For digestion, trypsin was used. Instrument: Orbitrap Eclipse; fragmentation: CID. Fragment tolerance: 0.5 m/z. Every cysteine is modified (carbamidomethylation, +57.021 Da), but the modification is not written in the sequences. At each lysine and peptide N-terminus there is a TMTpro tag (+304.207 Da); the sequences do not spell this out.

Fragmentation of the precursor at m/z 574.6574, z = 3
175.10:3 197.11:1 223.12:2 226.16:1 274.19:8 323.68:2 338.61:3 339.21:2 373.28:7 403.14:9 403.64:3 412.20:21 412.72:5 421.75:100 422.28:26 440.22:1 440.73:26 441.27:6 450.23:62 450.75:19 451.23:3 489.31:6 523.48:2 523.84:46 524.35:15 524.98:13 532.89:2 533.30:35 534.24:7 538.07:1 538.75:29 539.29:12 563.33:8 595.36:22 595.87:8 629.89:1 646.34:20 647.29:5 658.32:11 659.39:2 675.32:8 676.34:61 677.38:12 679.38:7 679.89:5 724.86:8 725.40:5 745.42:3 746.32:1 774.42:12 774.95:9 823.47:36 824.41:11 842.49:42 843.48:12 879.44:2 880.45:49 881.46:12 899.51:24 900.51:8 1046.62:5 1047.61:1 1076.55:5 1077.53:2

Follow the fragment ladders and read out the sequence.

Charge 3+ and m/z 574.6574 put the neutral mass of the precursor at 1720.950 Da.

y-ion ladder, read starting at the C-terminus, from H2O plus a proton (19.018):
y1 175.10: +156.08 = R
y2 274.19: +99.09 = V
y4 533.30: +259.11 = a mass that would fit C(+57.02) + V, or M + Q
y5 646.34: +113.04 = L/I
y6 745.42: +99.08 = V
y7 842.49: +97.07 = P
y8 899.51: +57.02 = G
y9 1046.62: +147.11 = F
Last y ion to whole peptide (MH+): 675.34 = a stretch that the mass alone does not identify

b series, read from the N-terminus, beginning at a proton (1.007):
b2 563.33: +562.32 = a gap consistent with E + E, after taking off the terminal +304.21
b3 676.34: +113.01 = L/I
b4 823.47: +147.13 = F
b5 880.45: +56.98 = G
b7 1076.55: +196.10 = a mass that would fit P + V

Combined: [gap 562.32]LFGPVL[gap 259.11]VR. These steps give only the mass of each gap. I and L are not distinguished.

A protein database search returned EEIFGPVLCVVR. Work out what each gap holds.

The gap of 562.32 is [TMTpro]-EE, calculated 562.292.
The gap of 259.11 is C[Carbamidomethyl]V, calculated 259.099.
Calculated mass 1720.951 Da; observed 1720.950 Da.

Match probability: 0.99
Peak annotations:
175.10: y1
274.19: y2
412.20: b4(2+)
421.75: y7(2+)
440.73: b5(2+)
450.23: y8(2+)
489.31: b6(2+)
523.84: y9(2+)
533.30: y4
534.24: y4 13C
538.75: b7(2+)
563.33: b2
595.36: b8(2+)
646.34: y5
647.29: y5 13C
658.32: b3-H2O
659.39: b3-H2O 13C
675.32: b9(2+)
676.34: b3
677.38: b3 13C
724.86: b10(2+)
745.42: y6
746.32: y6 13C
774.42: b11(2+)
823.47: b4
824.41: b4 13C
842.49: y7
843.48: y7 13C
880.45: b5
881.46: b5 13C
899.51: y8
900.51: y8 13C
1046.62: y9
1047.61: y9 13C
1076.55: b7
1077.53: b7 13C